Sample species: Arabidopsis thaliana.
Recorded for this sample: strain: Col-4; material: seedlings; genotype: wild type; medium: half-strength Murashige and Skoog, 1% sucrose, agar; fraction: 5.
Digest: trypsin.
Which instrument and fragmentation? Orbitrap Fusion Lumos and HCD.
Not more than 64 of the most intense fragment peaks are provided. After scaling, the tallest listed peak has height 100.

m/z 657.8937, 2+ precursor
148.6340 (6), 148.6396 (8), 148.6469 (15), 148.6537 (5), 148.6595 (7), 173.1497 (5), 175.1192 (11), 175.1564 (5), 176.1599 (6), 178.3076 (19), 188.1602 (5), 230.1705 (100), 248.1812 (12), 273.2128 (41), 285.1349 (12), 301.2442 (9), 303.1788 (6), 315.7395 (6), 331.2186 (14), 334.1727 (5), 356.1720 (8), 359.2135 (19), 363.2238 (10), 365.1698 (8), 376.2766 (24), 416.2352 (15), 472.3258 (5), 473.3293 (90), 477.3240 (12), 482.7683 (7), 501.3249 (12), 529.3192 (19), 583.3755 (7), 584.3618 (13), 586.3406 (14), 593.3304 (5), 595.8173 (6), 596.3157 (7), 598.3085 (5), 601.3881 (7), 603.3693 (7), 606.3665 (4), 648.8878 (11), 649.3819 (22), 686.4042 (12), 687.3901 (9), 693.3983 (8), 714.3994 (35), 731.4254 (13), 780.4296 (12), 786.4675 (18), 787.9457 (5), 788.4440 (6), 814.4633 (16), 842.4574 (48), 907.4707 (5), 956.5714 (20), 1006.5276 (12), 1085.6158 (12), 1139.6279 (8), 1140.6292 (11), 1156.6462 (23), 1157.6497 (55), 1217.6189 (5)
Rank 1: [+229.1629]-EGLGQQPK[+229.1629] - near certain
Elemental formula: C52[13C]8H101N13[15N]2O17; Theoretical neutral mass: 1313.7709 Da; Precursor mass error: +1.5 ppm; Backbone bonds with an ion: 7 of 7; Observed mass: 1313.773 Da; Residues the ladder does not order: none
Fragment assignments: 230.1705 (whole tag), 331.2186 (a1), 359.2135 (b1), 376.2766 (y1), 416.2352 (b2), 473.3293 (y2), 501.3249 (a3), 529.3192 (b3), 583.3755 (y3-H2O), 584.3618 (y3-NH3), 586.3406 (b4), 601.3881 (y3), 648.8878 (p-H2O 2+), 649.3819 (p-NH3 2+), 686.4042 (a5), 714.3994 (b5), 786.4675 (y5), 814.4633 (a6), 842.4574 (b6), 956.5714 (y7)